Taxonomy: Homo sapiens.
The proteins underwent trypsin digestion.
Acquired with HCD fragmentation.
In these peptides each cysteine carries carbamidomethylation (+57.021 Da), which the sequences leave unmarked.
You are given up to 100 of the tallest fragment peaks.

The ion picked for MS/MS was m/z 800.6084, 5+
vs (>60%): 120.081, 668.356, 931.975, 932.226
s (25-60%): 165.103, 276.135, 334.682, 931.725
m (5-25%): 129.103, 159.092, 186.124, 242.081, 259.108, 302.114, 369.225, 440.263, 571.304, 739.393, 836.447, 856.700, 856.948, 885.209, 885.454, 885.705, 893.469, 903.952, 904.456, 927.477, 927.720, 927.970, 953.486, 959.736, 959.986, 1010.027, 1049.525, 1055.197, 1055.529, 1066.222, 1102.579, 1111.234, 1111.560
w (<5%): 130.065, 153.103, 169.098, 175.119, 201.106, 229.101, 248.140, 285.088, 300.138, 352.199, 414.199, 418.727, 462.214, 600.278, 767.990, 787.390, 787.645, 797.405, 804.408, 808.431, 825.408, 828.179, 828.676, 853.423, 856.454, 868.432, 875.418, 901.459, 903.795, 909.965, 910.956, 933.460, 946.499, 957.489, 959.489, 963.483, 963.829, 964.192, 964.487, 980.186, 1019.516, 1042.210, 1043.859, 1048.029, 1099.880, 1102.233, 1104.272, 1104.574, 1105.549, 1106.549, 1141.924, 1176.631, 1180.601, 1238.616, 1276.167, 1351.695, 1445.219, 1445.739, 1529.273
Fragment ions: 175.12 [y1], 369.23 [y3], 440.26 [y4], 571.30 [y5], 668.36 [y6], 334.68 [y6++], 739.39 [y7], 836.45 [y8], 418.73 [y8++], 893.47 [y9], 868.43 [y17++], 903.95 [y18++], 953.49 [y19++], 1010.03 [y20++], 1102.58 [y22++], 1276.17 [y25++], 903.80 [y27+++], 946.50 [y28+++], 980.19 [y29+++], 1042.21 [y30+++], 276.14 [b2], 462.21 [b3], 1055.20 [b29+++], 1111.23 [b31+++], 352.20 [y3-NH3], 259.11 [b2-NH3], 248.14 [a2], 169.10 [internal-PA], 186.12 [internal-GK], 201.11 [internal-PM-CO], 229.10 [internal-PM], 300.14 [internal-APM], 302.11 [internal-WD], 414.20 [internal-DLNA], 120.08 [imm. F], 159.09 [imm. W], 904.46 [y18++ 13C], 1055.53 [b29+++ 13C], 1111.56 [b31+++ 13C]
Sequence: FQWDLNAWTKSAEAFGKIVAERPGTNSTGPAPMAPPR
Chance of being right: 99%
Elemental formula: C180H272N50O52S | Explained intensity: 50% | Bond coverage: 20 of 36 | Protein match: Transcription intermediary factor 1-beta (TRIM28, Q13263) | Residues: 391-427